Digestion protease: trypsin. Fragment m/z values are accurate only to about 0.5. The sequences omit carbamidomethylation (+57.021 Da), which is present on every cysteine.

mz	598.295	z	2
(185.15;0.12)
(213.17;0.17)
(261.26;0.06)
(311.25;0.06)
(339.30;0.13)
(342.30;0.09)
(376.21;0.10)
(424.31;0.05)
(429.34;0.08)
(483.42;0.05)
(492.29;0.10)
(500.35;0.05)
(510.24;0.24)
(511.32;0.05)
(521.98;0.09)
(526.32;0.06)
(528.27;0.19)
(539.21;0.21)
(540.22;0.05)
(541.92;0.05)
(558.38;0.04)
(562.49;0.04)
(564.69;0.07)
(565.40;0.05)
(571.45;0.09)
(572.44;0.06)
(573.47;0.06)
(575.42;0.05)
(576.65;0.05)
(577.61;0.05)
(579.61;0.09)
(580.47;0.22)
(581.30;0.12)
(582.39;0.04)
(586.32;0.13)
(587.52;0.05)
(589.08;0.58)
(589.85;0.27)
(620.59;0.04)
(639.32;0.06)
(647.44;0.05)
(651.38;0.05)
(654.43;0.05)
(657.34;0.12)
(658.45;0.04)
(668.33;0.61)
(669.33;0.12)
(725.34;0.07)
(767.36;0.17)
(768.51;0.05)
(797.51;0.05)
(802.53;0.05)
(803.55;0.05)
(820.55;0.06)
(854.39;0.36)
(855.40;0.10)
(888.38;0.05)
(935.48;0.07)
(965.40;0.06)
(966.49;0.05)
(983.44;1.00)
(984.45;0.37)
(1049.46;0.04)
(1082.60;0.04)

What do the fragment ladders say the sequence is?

Since the precursor at m/z 598.295 has charge 2+, its neutral mass is 1194.575 Da.

We read the y series from the C-terminus, starting from water plus a proton (19.018):
y2 261.26: +242.24 = a gap consistent with E + L/I, or K/Q + N
y3 376.21: +114.95 = D
y4 539.21: +163.00 = Y
y5 668.33: +129.12 = E
y6 767.36: +99.03 = V
y7 854.39: +87.03 = S
y8 983.44: +129.05 = E
y9 1082.60: +99.16 = V
MH+ minus the last y ion: 112.98 = L/I

Take a proton (1.007) as the start and read the b series from the N-terminus:
b2 213.17: +212.16 = a gap consistent with D + P, or L/I + V
b3 342.30: +129.13 = E
b4 429.34: +87.04 = S
b5 528.27: +98.93 = V
b6 657.34: +129.07 = E
b7 820.55: +163.21 = Y
b8 935.48: +114.93 = D
b9 1049.46: +113.98 = N
MH+ less water exceeds the last b ion by 128.11, corresponding to K/Q

Peptide: IVESVEYDNK | calculated mass: 1194.577 Da. The mass differences alone cannot distinguish L from I or K from Q.

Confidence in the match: almost certain
Fragment assignments: a2 at 185.15, b2 at 213.17, y2 at 261.26, b3 at 342.30, y3 at 376.21, b4 at 429.34, y8 2+ at 492.29, a5 at 500.35, b5-H2O at 510.24, b5-H2O isotope at 511.32, b5 at 528.27, y4 at 539.21, y4 isotope at 540.22, y9 2+ at 541.92, prec-H2O 2+ at 589.08, b6-H2O at 639.32, b6 at 657.34, b6 isotope at 658.45, y5 at 668.33, y5 isotope at 669.33, y6 at 767.36, y6 isotope at 768.51, b7-H2O at 802.53, b7 at 820.55, y7 at 854.39, y7 isotope at 855.40, b8 at 935.48, y8-H2O at 965.40, y8 at 983.44, y8 isotope at 984.45, b9 at 1049.46, y9 at 1082.60